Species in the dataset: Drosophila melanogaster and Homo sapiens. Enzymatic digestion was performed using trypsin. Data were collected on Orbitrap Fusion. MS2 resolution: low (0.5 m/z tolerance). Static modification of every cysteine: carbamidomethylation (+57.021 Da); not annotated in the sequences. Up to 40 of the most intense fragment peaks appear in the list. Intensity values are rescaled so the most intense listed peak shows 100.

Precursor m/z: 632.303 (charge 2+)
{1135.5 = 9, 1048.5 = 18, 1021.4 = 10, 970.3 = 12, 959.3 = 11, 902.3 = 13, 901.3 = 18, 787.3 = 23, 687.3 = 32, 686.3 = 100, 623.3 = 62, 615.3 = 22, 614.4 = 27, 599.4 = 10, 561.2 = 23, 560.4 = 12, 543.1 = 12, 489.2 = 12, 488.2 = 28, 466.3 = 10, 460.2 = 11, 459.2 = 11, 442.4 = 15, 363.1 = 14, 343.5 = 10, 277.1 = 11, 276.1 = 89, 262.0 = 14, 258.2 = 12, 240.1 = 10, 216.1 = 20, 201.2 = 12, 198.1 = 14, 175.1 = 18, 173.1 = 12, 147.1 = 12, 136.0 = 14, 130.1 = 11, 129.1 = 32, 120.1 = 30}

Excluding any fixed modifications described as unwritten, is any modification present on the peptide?
No, there is none to report.

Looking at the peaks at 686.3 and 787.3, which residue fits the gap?
Between the peaks lies a gap of 101.0, matching threonine (T), for which the residue mass is 101.0.

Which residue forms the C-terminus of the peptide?
R, arginine.

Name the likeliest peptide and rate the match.
QSFNTPTPDTR
Probability correct: 0.99

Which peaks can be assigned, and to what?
[(120.1, "immonium F"), (175.1, "y1"), (198.1, "b2-H2O"), (216.1, "b2"), (258.2, "y2-H2O"), (276.1, "y2"), (363.1, "b3"), (459.2, "b4-H2O"), (460.2, "b4-NH3"), (488.2, "y4"), (489.2, "y4 isotope"), (561.2, "b5-NH3"), (623.3, "p-H2O^2"), (686.3, "y6"), (687.3, "y6 isotope"), (787.3, "y7"), (901.3, "y8"), (970.3, "b9-H2O"), (1048.5, "y9"), (1135.5, "y10")]